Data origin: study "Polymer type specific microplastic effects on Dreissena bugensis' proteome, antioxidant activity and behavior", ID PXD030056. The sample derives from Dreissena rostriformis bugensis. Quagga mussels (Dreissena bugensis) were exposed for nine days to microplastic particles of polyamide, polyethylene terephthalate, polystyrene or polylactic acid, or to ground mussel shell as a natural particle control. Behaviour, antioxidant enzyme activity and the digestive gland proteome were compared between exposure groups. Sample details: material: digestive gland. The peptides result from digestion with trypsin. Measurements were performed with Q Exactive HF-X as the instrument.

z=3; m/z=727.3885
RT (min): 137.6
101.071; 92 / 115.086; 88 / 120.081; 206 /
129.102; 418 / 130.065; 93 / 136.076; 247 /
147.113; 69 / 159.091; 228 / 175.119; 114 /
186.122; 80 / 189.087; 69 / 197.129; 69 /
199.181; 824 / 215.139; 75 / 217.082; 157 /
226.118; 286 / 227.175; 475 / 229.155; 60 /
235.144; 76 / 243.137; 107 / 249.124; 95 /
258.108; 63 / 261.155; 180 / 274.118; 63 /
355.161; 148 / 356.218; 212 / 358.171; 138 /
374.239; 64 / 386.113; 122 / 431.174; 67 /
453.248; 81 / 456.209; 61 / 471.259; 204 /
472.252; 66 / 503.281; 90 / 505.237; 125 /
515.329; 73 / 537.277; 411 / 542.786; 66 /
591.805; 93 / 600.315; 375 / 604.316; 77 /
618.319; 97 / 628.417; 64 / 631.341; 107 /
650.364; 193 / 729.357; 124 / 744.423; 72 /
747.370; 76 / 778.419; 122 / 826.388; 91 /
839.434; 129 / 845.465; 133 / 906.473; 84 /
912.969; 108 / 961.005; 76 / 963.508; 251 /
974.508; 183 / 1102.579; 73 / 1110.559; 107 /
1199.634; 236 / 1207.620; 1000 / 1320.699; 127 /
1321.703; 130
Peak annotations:
175.12  y(1) +R
537.28  y(5)
650.36  y(6) +I
778.42  y(7) +Q
906.47  y(9) +GA
963.51  y(10) +G
1110.56  y(11) +F
1207.62  y(12) +P
604.32  y(12)++
1320.70  y(13) +L
839.43  y(17)++
912.97  y(18)++ +F
227.18  b(2) +LL
356.22  b(3) +E
503.28  b(4) +F
618.32  b(5) +N[Deamidated]
744.42  y(15)-H2O++
1199.63  b(11)-H2O
600.32  b(11)-H2O++
199.18  a(2)
186.12  internal GK
358.17  internal N[Deamidated]GGK
101.07  Imm-Q
120.08  Imm-F
1321.70  y(13) isotope
Possible sequences:
1) LLEFN[Deamidated]GGKLPFGGAQIGSAFR (0.95)
Theoretical neutral mass: 2179.1426 Da
Intensity explained: 56%
Bond coverage: 13 of 20
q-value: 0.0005
Protein: glycine--tRNA ligase (DPMN_058679, A0A9D4C2M6)
Neutral mass: 2179.144 Da
Order taken from the database: G6-K8, G13-A14, G17-F20